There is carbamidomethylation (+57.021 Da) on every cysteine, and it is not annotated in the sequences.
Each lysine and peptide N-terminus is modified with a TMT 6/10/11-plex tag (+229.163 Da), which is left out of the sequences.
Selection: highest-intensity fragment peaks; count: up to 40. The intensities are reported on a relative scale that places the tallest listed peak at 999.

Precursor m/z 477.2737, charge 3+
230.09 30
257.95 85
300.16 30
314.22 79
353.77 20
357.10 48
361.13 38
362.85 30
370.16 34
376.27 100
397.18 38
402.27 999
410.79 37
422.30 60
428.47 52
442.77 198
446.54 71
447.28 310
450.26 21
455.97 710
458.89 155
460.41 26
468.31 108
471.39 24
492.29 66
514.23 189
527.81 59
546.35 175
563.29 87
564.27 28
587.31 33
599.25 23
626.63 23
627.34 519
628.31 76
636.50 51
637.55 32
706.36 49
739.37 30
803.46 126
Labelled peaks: 376.27 is y1 +K, 447.28 is y2 +A, 546.35 is y3 +V, 803.46 is y5 +PC, 402.27 is y5^2+, 458.89 is y6^2+ +L, 514.23 is b2 +M(ox)H, 257.95 is b2^2+, 627.34 is b3 +L, 314.22 is b3^2+, 362.85 is b4^2+ +P, 442.77 is b5^2+ +C, 492.29 is b6^2+ +V, 599.25 is a3, 628.31 is b3 13C
Leading candidate: M(ox)HLPCVAK
Assignment confidence: secure, 99%
Modifications: oxidation on M1
Matched intensity: 64%
Bonds covered: 6 of 7
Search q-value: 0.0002

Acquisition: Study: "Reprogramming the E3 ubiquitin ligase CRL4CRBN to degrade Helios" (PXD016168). organism=Homo sapiens. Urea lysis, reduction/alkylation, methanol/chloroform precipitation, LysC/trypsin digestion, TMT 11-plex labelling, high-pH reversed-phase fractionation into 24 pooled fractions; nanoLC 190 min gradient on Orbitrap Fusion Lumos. Recorded for this sample: run type: fraction series; strain: Jurkat; material: cells; health: T-cell acute lymphoblastic leukemia cell line; time: 4 hours; tmt channels: vehicle (DMSO) x3, ALV1 1 µM, ALV2 1 µM; fraction: 5. Protein digestion was performed with trypsin. Mass spectrometer Orbitrap Fusion Lumos, fragmentation CID. The fragment scans are low resolution (about ±0.5 m/z).